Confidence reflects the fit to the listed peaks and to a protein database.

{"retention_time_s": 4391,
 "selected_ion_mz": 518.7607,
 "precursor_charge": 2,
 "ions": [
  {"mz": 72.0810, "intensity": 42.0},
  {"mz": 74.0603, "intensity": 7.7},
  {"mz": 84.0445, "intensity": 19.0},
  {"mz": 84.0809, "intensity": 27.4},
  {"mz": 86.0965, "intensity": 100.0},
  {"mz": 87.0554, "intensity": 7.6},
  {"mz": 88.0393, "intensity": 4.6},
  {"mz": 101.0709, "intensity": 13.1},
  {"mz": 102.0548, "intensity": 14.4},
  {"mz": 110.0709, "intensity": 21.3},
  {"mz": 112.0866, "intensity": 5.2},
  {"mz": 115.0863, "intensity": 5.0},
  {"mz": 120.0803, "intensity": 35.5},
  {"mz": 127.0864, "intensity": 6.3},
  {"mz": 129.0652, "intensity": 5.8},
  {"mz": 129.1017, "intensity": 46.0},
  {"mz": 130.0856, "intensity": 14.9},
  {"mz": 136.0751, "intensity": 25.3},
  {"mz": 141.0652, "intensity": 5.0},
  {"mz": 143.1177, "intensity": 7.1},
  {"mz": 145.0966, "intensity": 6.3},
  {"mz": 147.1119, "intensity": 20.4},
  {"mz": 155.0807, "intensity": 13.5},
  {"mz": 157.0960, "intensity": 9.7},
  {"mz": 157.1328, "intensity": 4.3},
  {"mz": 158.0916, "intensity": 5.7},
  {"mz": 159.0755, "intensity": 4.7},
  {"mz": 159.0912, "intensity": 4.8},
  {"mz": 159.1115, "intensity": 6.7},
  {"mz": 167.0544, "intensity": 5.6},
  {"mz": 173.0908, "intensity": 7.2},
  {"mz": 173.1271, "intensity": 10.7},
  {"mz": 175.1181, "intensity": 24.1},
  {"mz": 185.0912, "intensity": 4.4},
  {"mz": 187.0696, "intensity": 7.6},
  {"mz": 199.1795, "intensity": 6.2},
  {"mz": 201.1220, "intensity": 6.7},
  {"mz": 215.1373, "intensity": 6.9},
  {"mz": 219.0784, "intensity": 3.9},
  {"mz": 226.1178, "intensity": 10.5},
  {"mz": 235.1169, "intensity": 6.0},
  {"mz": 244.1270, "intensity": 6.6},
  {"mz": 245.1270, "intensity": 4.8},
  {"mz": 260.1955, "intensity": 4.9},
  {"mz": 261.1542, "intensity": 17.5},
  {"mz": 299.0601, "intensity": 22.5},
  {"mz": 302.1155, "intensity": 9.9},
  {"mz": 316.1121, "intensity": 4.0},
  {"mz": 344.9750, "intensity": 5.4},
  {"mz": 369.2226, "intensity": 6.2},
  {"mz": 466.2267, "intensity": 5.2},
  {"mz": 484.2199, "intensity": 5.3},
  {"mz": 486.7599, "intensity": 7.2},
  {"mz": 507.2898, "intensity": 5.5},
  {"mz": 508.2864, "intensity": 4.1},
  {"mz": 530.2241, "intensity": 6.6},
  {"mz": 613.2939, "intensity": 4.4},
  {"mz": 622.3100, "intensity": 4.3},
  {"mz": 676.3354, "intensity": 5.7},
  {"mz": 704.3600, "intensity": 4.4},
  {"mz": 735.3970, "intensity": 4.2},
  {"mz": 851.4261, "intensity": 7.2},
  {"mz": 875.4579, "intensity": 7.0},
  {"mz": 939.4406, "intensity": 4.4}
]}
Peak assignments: y1 147.1119, y2 261.1542, y4 507.2898, y5 622.3100, y6 735.3970, b2 155.0807, b3 302.1155, b5 530.2241, y1-H2O 129.1017, y1-NH3 130.0856, y2-NH3 244.1270, y8-CH4SO 875.4579, b5-CH4SO 466.2267, b6-CH4SO 613.2939, a2 127.0864, precursor-CH4SO 2+ 486.7599, immonium V 72.0810, immonium K-NH3 84.0809, immonium L/I 86.0965, immonium N 87.0554, immonium D 88.0393, immonium F 120.0803
Leading candidate: PGM[+15.9949]LDFVNK - high
Elemental formula: C46H73N11O14S
Precursor error: +0.9 ppm
Intensity explained: 53%
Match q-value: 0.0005
From protein: Enoyl-CoA delta isomerase 2 (Eci2, Q9WUR2)
Position in protein: 80-88

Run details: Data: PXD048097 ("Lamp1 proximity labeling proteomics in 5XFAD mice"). Organism(s): Mus musculus. Sample details: treatment: proximity labeling with Lamp1 bait. Proteins were cut into peptides with trypsin. Instrument: Q Exactive, HCD.